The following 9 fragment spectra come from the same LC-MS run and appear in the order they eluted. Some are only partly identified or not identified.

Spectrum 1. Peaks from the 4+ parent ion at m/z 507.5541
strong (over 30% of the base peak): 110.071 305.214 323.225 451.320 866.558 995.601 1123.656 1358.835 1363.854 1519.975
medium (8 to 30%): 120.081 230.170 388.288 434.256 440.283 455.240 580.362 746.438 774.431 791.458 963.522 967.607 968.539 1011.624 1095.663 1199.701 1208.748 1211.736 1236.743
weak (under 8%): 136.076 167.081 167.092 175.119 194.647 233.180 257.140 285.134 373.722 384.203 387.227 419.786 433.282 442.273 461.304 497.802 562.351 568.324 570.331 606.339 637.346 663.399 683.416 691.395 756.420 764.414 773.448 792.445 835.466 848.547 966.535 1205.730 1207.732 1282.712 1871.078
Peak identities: 305.214 -> tag ion, 387.227 -> y(4)-H2O^2, 434.256 -> b(1), 451.320 -> y(1), 562.351 -> y(2)-H2O, 580.362 -> y(2), 663.399 -> y(3), 773.448 -> y(4)-H2O, 774.431 -> y(4)-NH3, 791.458 -> y(4), 848.547 -> b(2)-H2O, 866.558 -> b(2), 967.607 -> a(3), 995.601 -> b(3), 1095.663 -> a(4), 1123.656 -> b(4), 1208.748 -> a(5), 1236.743 -> b(5)
Proposed peptide: [+304.2071]-EK[+304.2071]EQLQT[-18.0106]EK[+304.2071] 90%
Monoisotopic mass: 2026.1880 Da | Bond coverage: 8 of 8 | Protein: Calcium-binding and coiled-coil domain-containing protein 1 (Calcoco1, Q66HR5) | Protein positions: 485-493 | Protein's organism: Rattus norvegicus | Observed mass: 2026.187 Da

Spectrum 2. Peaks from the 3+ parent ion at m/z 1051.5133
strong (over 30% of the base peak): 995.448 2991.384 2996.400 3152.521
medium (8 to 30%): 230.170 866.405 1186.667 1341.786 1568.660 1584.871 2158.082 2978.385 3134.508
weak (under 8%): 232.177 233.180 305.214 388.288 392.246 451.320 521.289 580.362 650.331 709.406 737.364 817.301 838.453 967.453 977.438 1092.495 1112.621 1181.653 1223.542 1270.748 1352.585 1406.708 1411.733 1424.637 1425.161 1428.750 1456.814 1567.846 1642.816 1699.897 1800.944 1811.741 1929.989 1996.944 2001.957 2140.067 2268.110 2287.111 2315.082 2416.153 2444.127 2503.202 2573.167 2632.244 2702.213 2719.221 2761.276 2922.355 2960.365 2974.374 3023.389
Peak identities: 305.214 -> tag ion, 392.246 -> b(1), 451.320 -> y(1), 521.289 -> b(2), 580.362 -> y(2), 650.331 -> b(3), 709.406 -> y(3), 737.364 -> b(4), 838.453 -> y(4), 866.405 -> b(5), 967.453 -> a(6), 977.438 -> b(6)-H2O, 995.448 -> b(6), 1092.495 -> b(7), 1223.542 -> b(8), 1270.748 -> y(5), 1341.786 -> y(6), 1352.585 -> b(9), 1456.814 -> y(7), 1567.846 -> y(8)-NH3, 1568.660 -> b(11), 1584.871 -> y(8), 1699.897 -> y(9), 1800.944 -> y(10), 1811.741 -> b(13), 1929.989 -> y(11), 2140.067 -> y(13)-H2O, 2158.082 -> y(13), 2287.111 -> y(14), 2315.082 -> b(15), 2416.153 -> y(15), 2444.127 -> b(16), 2503.202 -> y(16), 2573.167 -> b(17), 2632.244 -> y(17), 2702.213 -> b(18), 2761.276 -> y(18), 3152.521 -> parent
Proposed peptide: [+304.2071]-SEESEEPMETDQN[+0.9840]AK[+304.2071]EEEK[+304.2071] 99%
Monoisotopic mass: 3151.5172 Da | Bond coverage: 18 of 18 | Protein: Heat shock 70 kDa protein 4 (Hspa4, O88600) | Protein positions: 503-521 | Protein's organism: Rattus norvegicus | Observed mass: 3151.518 Da

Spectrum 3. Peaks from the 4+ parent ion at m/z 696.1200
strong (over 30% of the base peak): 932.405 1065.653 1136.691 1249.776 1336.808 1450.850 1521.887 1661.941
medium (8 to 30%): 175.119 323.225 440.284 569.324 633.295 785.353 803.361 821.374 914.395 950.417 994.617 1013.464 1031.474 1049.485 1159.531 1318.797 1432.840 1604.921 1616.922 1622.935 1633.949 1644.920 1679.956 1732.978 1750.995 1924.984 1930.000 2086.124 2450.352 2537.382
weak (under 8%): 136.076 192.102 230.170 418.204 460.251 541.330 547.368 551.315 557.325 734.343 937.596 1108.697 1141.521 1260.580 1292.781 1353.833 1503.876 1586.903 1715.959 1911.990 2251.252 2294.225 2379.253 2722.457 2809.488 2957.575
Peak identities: no ion series assigned
Proposed peptide: unassigned
Observed mass: 2780.451 Da

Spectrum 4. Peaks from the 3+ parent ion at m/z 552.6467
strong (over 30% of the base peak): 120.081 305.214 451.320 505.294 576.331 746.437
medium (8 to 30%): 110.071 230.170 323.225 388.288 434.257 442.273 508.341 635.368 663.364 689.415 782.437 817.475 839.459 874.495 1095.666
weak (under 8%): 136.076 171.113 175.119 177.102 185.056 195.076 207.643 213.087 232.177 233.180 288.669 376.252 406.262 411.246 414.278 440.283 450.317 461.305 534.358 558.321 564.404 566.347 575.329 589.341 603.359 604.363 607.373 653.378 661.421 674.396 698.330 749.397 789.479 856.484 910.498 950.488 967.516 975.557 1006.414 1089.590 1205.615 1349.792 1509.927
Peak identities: 120.081 -> Imm-F, 171.113 -> internal LG, 185.056 -> internal S[-18.0106]D, 305.214 -> tag ion, 406.262 -> a(1), 434.257 -> b(1), 451.320 -> y(1), 505.294 -> b(2), 558.321 -> b(3)-H2O, 566.347 -> y(2), 576.331 -> b(3), 635.368 -> y(3), 661.421 -> a(4), 689.415 -> b(4), 746.437 -> b(5), 782.437 -> y(4), 789.479 -> a(6), 817.475 -> b(6), 839.459 -> y(5), 856.484 -> b(7)-H2O, 874.495 -> b(7), 910.498 -> y(6), 950.488 -> y(7)-NH3, 967.516 -> y(7), 1205.615 -> b(10)
Proposed peptide: [+304.2071]-EAALGAGFS[-18.0106]DK[+304.2071] 85%
Monoisotopic mass: 1654.9176 Da | Bond coverage: 10 of 10 | Protein: Trifunctional enzyme subunit beta, mitochondrial (Hadhb, Q60587) | Protein positions: 119-129 | Protein's organism: Rattus norvegicus | Observed mass: 1654.918 Da

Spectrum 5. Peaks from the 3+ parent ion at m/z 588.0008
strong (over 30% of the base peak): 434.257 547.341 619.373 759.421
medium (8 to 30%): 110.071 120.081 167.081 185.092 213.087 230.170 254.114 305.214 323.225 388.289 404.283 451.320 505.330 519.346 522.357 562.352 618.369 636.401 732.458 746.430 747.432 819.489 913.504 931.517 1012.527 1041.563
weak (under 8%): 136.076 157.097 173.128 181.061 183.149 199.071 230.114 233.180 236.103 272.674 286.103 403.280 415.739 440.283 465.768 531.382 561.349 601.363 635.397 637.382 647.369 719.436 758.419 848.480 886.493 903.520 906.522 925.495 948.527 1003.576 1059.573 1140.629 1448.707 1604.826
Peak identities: 157.097 -> internal PS-CO, 167.081 -> internal PS-H2O, 185.092 -> internal PS, 213.087 -> internal PD, 305.214 -> tag ion, 434.257 -> b(1), 451.320 -> y(1), 505.330 -> y(2)-NH3, 519.346 -> a(2), 522.357 -> y(2), 547.341 -> b(2), 601.363 -> y(3)-H2O, 619.373 -> y(3), 732.458 -> y(4), 759.421 -> b(4), 819.489 -> y(5), 906.522 -> y(6), 925.495 -> b(6)-H2O, 1003.576 -> y(7), 1012.527 -> b(7)-H2O
Proposed peptide: [+304.2071]-EIPDPSSIN[-17.0265]AK[+304.2071] 75%
Observed mass: 1760.981 Da

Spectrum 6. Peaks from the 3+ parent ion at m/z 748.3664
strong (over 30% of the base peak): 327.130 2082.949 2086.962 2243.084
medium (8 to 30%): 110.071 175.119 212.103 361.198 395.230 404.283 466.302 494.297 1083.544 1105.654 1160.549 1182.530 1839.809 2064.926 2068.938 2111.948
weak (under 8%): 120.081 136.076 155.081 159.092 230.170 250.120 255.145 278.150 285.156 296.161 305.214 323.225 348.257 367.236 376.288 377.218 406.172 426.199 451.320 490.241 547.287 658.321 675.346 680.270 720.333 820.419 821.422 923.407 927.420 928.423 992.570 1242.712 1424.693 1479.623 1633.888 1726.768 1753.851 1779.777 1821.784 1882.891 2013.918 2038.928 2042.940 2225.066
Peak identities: 110.071 -> Imm-H, 120.081 -> Imm-F, 159.092 -> Imm-W, 175.119 -> y(1), 305.214 -> tag ion, 361.198 -> y(2), 376.288 -> a(1), 404.283 -> b(1), 490.241 -> y(3), 680.270 -> internal PMNTVD[+21.9819], 720.333 -> y(5), 1083.544 -> b(7), 1160.549 -> y(9), 1424.693 -> b(10), 1753.851 -> b(13), 1821.784 -> y(15)-H2O, 1839.809 -> y(15), 1882.891 -> b(14), 2243.084 -> parent
Proposed peptide: [+304.2071]-VPMNTVDFGHVTEEWR, carrying a sodium ion in place of a proton (+21.982 Da) at an undetermined site 40%
Observed mass: 2242.077 Da

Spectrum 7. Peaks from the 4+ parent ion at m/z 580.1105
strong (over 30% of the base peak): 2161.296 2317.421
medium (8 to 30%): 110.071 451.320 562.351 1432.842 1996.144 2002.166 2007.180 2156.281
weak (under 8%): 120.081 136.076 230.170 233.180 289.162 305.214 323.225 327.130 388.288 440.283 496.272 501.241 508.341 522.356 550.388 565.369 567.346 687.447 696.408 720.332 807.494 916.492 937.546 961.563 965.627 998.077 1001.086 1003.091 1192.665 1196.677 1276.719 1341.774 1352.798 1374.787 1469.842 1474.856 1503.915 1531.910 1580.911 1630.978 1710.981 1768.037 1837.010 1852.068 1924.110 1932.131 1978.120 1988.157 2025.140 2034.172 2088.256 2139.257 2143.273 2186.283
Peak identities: no ion series assigned
Proposed peptide: unassigned
Observed mass: 2316.413 Da

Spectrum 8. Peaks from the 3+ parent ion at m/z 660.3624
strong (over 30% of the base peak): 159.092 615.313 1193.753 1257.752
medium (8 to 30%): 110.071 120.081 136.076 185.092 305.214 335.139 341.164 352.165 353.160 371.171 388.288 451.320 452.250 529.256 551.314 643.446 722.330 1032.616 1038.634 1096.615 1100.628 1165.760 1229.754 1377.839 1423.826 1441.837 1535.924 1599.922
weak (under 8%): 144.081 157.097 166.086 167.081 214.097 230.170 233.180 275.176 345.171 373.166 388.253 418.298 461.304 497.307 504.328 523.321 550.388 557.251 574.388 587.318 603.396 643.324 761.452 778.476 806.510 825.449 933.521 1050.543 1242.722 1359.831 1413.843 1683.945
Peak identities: 120.081 -> Imm-F, 136.076 -> Imm-Y, 159.092 -> Imm-W, 166.086 -> y(1), 305.214 -> tag ion, 352.165 -> y(2), 353.160 -> internal PSW-H2O, 371.171 -> internal PSW, 452.250 -> b(1), 551.314 -> b(2)-CH4SO, 557.251 -> internal PSWW, 587.318 -> a(2), 615.313 -> b(2), 643.446 -> internal PLK[+304.2071], 722.330 -> y(5), 761.452 -> b(4)-CH4SO, 806.510 -> internal YPLK[+304.2071], 825.449 -> b(4), 1193.753 -> b(5)-CH4SO, 1229.754 -> a(5), 1257.752 -> b(5), 1377.839 -> b(7)-CH4SO, 1413.843 -> a(7), 1423.826 -> b(7)-H2O, 1441.837 -> b(7)
Proposed peptide: [+304.2071]-M[+15.9949]YPLK[+304.2071]PSWWF 99%
Monoisotopic mass: 1978.0672 Da | Bond coverage: 7 of 9 | Protein: Sodium/potassium-transporting ATPase subunit alpha-3 (Atp1a3, P06687) | Protein positions: 970-979 | Protein's organism: Rattus norvegicus | Observed mass: 1978.065 Da | Termini: one end was not made by the enzyme

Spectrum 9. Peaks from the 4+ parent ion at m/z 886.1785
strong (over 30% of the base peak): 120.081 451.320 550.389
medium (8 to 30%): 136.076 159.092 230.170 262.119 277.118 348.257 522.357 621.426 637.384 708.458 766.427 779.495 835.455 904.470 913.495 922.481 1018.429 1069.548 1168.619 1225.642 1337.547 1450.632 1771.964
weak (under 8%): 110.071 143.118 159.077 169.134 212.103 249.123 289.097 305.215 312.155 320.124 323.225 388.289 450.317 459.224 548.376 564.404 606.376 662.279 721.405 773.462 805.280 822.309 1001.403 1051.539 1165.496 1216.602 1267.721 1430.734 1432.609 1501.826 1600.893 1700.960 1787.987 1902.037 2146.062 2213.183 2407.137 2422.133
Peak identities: 120.081 -> Imm-F, 159.077 -> internal TG, 249.123 -> internal FE-CO, 262.119 -> b(2), 277.118 -> internal FE, 289.097 -> internal C[+57.0215]Q, 305.215 -> tag ion, 320.124 -> internal FDG, 451.320 -> y(1), 459.224 -> internal PVFD, 550.389 -> y(2), 621.426 -> y(3), 662.279 -> b(6), 708.458 -> y(4), 779.495 -> y(5), 805.280 -> b(7)-NH3, 822.309 -> b(7), 1001.403 -> b(9)-NH3, 1018.429 -> b(9), 1165.496 -> b(10), 1267.721 -> y(11), 1337.547 -> b(12), 1432.609 -> b(13)-H2O, 1450.632 -> b(13)
Proposed peptide: FNVGEDC[+57.0215]PVFDGLFEFC[+57.0215]QLSTGGSVASAVK[+304.2071] 90%
Monoisotopic mass: 3540.6866 Da | Bond coverage: 13 of 29 | Observed mass: 3540.685 Da

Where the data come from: The analysed material came from Rattus norvegicus. Sample details: material: hippocampus; time: young adult (8 weeks old at start); tmt mix: ethanol gavage and water gavage rats; fraction: 24. Proteolysis: trypsin. The instrument was Q Exactive HF.